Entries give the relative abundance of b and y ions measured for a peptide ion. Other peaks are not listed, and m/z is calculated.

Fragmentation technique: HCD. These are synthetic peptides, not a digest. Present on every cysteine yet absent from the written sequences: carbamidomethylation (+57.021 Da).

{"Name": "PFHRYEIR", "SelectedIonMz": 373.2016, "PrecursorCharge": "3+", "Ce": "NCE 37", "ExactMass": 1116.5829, "peak_list": [[288.2030, 100, "y2"], [175.1190, 89, "y1"], [580.3090, 45, "y4"], [437.2381, 35, "y6++"], [510.7723, 34, "y7++"], [368.7086, 12, "y5++"], [417.2456, 9, "y3"], [245.1284, 2, "b2"], [736.4100, 1, "y5"]]}

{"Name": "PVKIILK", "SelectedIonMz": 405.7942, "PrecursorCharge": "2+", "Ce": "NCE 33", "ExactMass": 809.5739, "peak_list": [[614.4600, 100, "y5"], [147.1128, 83, "y1"], [713.5284, 58, "y6"], [438.3075, 55, "b4"], [373.2809, 45, "y3"], [260.1969, 43, "y2"], [486.3650, 36, "y4"], [197.1284, 35, "b2"], [551.3915, 32, "b5"], [325.2234, 29, "b3"], [664.4756, 12, "b6"], [276.1994, 4, "b5++"], [357.2678, 4, "y6++"], [307.7336, 3, "y5++"], [219.6574, 1, "b4++"], [332.7415, 1, "b6++"]]}

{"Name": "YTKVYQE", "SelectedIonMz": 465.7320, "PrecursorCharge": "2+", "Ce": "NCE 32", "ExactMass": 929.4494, "peak_list": [[148.0604, 100, "y1"], [492.2816, 85, "b4"], [666.3457, 75, "y5"], [767.3934, 74, "y6"], [265.1183, 33, "b2"], [439.1823, 29, "y3"], [655.3450, 26, "b5"], [276.1190, 16, "y2"], [328.1761, 13, "b5++"], [393.2133, 13, "b3"]]}

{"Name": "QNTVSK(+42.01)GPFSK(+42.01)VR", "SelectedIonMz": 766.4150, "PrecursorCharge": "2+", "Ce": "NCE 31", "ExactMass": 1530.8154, "peak_list": [[832.4676, 100, "y7"], [1089.6051, 99, "y9"], [1002.5731, 31, "y8"], [775.4461, 30, "y6"], [1188.6736, 24, "y10"], [1289.7212, 19, "y11"], [243.1088, 15, "b2"], [344.1565, 12, "b3"], [175.1190, 8, "y1"], [531.3250, 7, "y4"], [274.1874, 5, "y2"], [444.2929, 5, "y3"], [443.2249, 2, "b4"], [501.7902, 2, "y8++"], [545.3062, 2, "y9++"]]}

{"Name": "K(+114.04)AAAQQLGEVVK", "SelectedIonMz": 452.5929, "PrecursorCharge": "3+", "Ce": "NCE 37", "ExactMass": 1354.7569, "peak_list": [[385.2194, 100, "b3"], [531.3137, 98, "y5"], [456.2565, 70, "b4"], [147.1128, 59, "y1"], [246.1812, 51, "y2"], [644.3978, 41, "y6"], [584.3151, 40, "b5"], [314.1823, 33, "b2"], [345.2496, 23, "y3"], [712.3737, 17, "b6"], [474.2922, 15, "y4"], [228.6319, 12, "b4++"], [292.6612, 10, "b5++"], [772.4564, 6, "y7"]]}

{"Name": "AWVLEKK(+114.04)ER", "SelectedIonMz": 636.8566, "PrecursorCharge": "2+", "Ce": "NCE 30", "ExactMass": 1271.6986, "peak_list": [[258.1237, 100, "b2"], [916.5211, 76, "y6"], [803.4370, 47, "y5"], [1015.5895, 46, "y7"], [508.2984, 42, "y7++"], [674.3944, 32, "y4"], [357.1921, 31, "b3"], [458.7642, 22, "y6++"], [546.2994, 18, "y3"], [601.3380, 14, "y8++"], [175.1190, 8, "y1"], [304.1616, 7, "y2"], [470.2762, 4, "b4"], [402.2221, 3, "y5++"], [337.7008, 2, "y4++"], [599.3188, 2, "b5"], [969.5516, 1, "b7"], [1098.5942, 1, "b8"]]}

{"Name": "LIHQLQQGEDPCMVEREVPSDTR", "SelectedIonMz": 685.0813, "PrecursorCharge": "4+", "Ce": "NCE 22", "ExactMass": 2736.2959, "peak_list": [[788.3663, 100, "y13++"], [938.9118, 54, "y16++"], [845.8798, 51, "y14++"], [525.9133, 45, "y13+++"], [575.2784, 44, "y5"], [581.7962, 39, "b10++"], [524.2827, 28, "b9++"], [431.2507, 26, "b7++"], [733.4355, 25, "b6"], [367.2214, 23, "b6++"], [276.1666, 20, "y2"], [1002.9411, 17, "y17++"], [1162.5851, 16, "b10"], [605.3770, 15, "b5"], [668.9632, 14, "y17+++"], [564.2556, 13, "y14+++"], [910.4011, 13, "y15++"], [288.1428, 12, "y5++"], [459.7614, 11, "b8++"], [688.6594, 10, "b17+++"], [861.4941, 9, "b7"], [721.6823, 8, "b18+++"], [594.3044, 6, "y10++"], [659.8246, 6, "y11++"], [739.8400, 6, "y12++"], [1032.4855, 6, "b17++"], [492.2929, 5, "b4"], [711.6494, 5, "y18+++"], [1047.5582, 5, "b9"], [1082.0197, 5, "b18++"], [364.2343, 3, "b3"], [544.7702, 3, "y9++"], [821.3862, 3, "b21+++"], [837.7166, 3, "y21+++"], [337.6770, 2, "y6++"]]}

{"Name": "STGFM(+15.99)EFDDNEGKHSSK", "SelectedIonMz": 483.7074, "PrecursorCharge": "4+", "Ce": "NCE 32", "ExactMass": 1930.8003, "peak_list": [[558.7495, 100, "y10++"], [632.2836, 45, "y11++"], [147.1128, 39, "y1"], [161.0921, 37, "y3++"], [189.0870, 37, "b2"], [458.2358, 37, "y4"], [501.2360, 35, "y9++"], [643.3522, 35, "y6"], [321.1768, 32, "y3"], [443.7225, 30, "y8++"], [696.8049, 27, "y12++"], [393.1768, 22, "b4"], [234.1448, 16, "y2"], [770.3226, 15, "y13++"], [322.1797, 14, "y6++"], [772.3948, 10, "y7"], [540.2123, 8, "b5"], [886.4377, 8, "y8"], [246.1084, 7, "b3"], [513.8842, 6, "y13+++"], [586.3307, 5, "y5"], [1001.4647, 5, "y9"], [562.9070, 4, "y14+++"], [1116.4916, 4, "y10"], [386.7010, 3, "y7++"], [421.8582, 3, "y11+++"]]}

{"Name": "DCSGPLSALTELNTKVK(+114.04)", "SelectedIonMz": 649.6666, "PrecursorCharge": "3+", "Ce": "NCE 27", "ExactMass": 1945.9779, "peak_list": [[703.4097, 100, "y5"], [816.4938, 70, "y6"], [836.4674, 65, "y15++"], [276.0649, 63, "b2"], [1046.5841, 59, "y8"], [261.1557, 47, "y1"], [589.3668, 44, "y4"], [945.5364, 42, "y7"], [788.3243, 35, "b8"], [764.4407, 30, "y13++"], [792.9514, 30, "y14++"], [360.2242, 29, "y2"], [488.3191, 24, "y3"], [901.4084, 17, "b9"], [1159.6681, 17, "y9"], [523.7957, 13, "y8++"], [717.2872, 13, "b7"], [363.0969, 12, "b3"], [1317.7373, 12, "y11"], [1230.7052, 11, "y10"], [1131.4987, 10, "b11"], [408.7505, 6, "y6++"], [420.1183, 6, "b4"], [1002.4561, 5, "b10"], [580.3377, 4, "y9++"], [352.2085, 3, "y5++"], [473.2718, 3, "y7++"], [659.3723, 3, "y11++"], [843.9220, 3, "b16++"]]}

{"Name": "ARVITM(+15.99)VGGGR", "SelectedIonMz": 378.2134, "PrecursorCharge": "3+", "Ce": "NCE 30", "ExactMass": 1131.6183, "peak_list": [[346.1833, 100, "y4"], [445.2518, 43, "y5"], [688.3810, 21, "b6"], [541.3456, 20, "b5"], [440.2980, 18, "b4"], [289.1619, 16, "y3"], [175.1190, 9, "y1"], [327.2139, 9, "b3"], [228.1455, 6, "b2"], [271.1765, 5, "b5++"], [232.1404, 3, "y2"], [344.6942, 3, "b6++"], [592.2872, 2, "y6"], [145.0846, 1, "y3++"]]}

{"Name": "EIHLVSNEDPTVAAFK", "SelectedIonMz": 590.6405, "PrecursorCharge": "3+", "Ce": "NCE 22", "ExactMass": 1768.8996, "peak_list": [[367.2158, 100, "y7++"], [733.4243, 93, "y7"], [519.2485, 33, "b9++"], [1037.4899, 23, "b9"], [592.3453, 19, "b5"], [848.4512, 18, "y8"], [461.7351, 16, "b8++"], [424.7292, 12, "y8++"], [636.3715, 10, "y6"], [436.2554, 9, "y4"], [922.4629, 9, "b8"], [793.4203, 8, "b7"], [535.3239, 7, "y5"], [493.2769, 6, "b4"], [679.3774, 6, "b6"], [380.1928, 4, "b3"], [365.2183, 3, "y3"], [977.4938, 3, "y9"], [147.1128, 2, "y1"], [294.1812, 2, "y2"], [397.2138, 2, "b7++"], [489.2505, 2, "y9++"], [567.7749, 2, "b10++"], [703.3515, 1, "b13++"]]}